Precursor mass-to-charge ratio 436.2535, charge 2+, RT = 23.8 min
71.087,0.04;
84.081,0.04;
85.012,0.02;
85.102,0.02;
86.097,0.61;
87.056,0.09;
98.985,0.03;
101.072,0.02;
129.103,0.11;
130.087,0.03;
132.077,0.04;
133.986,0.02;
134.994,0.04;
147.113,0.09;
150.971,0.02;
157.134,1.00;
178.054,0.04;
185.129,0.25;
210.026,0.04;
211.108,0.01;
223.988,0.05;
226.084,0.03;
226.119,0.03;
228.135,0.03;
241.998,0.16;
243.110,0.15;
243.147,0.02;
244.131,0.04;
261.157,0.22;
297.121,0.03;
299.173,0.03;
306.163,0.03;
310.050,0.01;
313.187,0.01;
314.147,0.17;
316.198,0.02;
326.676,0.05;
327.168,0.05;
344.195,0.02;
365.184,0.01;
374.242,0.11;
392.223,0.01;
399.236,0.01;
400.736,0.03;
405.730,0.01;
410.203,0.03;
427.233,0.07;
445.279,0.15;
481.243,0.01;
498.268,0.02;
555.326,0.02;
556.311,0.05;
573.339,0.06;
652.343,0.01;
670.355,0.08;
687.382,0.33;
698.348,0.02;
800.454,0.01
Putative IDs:
1. ALNQAINK (confidence 0.99)
Modifications: none; Molecular formula: C37H66N12O12; Calculated mass: 870.4923 Da; Share of listed intensity explained: 82%; Bonds covered: 7 of 7; Neutral mass: 870.492 Da
Annotated peaks: 84.08 = imm K-NH3; 86.10 = imm L/I; 87.06 = imm N; 101.07 = imm Q; 129.10 = y_1-H2O; 130.09 = y_1-NH3; 147.11 = y_1; 157.13 = a_2; 185.13 = b_2; 228.14 = int(LN); 243.11 = int(NQ); 243.15 = y_2-H2O; 244.13 = y_2-NH3; 261.16 = y_2; 299.17 = b_3; 313.19 = int(QAI); 314.15 = int(NQA); 344.20 = y_6^2; 374.24 = y_3; 392.22 = y_7-NH3^2; 399.24 = a_4; 400.74 = y_7^2; 410.20 = b_4-NH3; 427.23 = b_4; 445.28 = y_4; 481.24 = b_5-NH3; 498.27 = b_5; 556.31 = y_5-NH3; 573.34 = y_5; 670.36 = y_6-NH3; 687.38 = y_6

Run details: The protein sample was treated with trypsin for digestion. Instrument = Q Exactive.